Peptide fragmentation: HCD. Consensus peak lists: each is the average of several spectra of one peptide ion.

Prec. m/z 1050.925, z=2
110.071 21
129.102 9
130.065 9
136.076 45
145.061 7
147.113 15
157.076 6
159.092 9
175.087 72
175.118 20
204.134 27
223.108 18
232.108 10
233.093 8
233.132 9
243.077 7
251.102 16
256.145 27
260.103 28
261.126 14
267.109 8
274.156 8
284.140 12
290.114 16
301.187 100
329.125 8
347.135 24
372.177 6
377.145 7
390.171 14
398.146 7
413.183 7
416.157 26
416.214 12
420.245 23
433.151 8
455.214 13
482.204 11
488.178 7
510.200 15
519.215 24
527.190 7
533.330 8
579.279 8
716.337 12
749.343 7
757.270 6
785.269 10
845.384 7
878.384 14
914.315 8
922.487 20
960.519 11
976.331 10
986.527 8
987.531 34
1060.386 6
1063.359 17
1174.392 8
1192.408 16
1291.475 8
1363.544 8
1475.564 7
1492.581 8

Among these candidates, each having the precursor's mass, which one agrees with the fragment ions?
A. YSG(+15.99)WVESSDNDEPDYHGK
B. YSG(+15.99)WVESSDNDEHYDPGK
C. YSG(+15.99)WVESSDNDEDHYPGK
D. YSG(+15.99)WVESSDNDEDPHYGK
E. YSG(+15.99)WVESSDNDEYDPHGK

Candidate B, YSG(+15.99)WVESSDNDEHYDPGK.

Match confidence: 99%
Fragment matches:
m/z 301.187: y3
m/z 136.076: immonium Y
m/z 204.134: y2
m/z 416.157: int(HYD)
m/z 347.135: int(SG(+15.99)W)
m/z 110.071: immonium H
m/z 223.108: a2
m/z 251.102: b2
m/z 510.200: b4
m/z 147.113: y1
m/z 416.214: y4
m/z 716.337: y6
m/z 482.204: a4
m/z 159.092: immonium W
m/z 129.102: y1-H2O
m/z 233.093: b2-H2O
m/z 1363.544: y12
m/z 579.279: y5
m/z 1492.581: y13
m/z 329.125: int(SG(+15.99)W-H2O)
m/z 845.384: y7
m/z 1475.564: y13-NH3